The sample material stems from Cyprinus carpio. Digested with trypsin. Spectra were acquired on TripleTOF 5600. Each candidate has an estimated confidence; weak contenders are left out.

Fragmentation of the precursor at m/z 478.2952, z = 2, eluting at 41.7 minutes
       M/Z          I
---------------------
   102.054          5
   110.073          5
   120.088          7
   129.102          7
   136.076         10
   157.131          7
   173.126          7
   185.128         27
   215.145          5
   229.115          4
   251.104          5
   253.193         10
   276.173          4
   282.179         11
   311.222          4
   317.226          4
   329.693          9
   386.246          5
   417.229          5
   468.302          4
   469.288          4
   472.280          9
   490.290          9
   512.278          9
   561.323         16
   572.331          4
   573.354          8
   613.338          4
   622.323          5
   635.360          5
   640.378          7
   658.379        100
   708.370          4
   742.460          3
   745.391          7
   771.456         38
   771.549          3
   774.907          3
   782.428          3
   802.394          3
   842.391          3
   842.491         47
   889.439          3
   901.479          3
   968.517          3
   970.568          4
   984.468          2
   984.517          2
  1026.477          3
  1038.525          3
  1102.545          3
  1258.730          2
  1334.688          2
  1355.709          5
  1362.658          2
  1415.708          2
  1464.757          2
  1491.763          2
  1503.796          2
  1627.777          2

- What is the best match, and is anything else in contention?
  IALPALTEK
Reliability: confident
Alternatives: none in contention

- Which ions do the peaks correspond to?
  102.054 [Imm-E] | 129.102 [y1-H2O] | 157.131 [a2] | 185.128 [b2] | 282.179 [int ALP] | 329.693 [y6 2+] | 469.288 [parent-H2O 2+] | 472.280 [y4-H2O] | 490.290 [y4] | 561.323 [y5] | 640.378 [y6-H2O] | 658.379 [y6] | 771.456 [y7] | 842.491 [y8]

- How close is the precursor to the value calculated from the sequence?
  The error is +0.9 ppm relative to the theoretical m/z of 478.2948.

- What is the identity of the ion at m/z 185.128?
  m/z 185.128 = b2; the first 2 residues (IA), charge 1+.

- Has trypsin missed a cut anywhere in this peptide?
  The peptide contains none.

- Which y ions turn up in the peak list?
  y4, y5, y6, y7 and y8.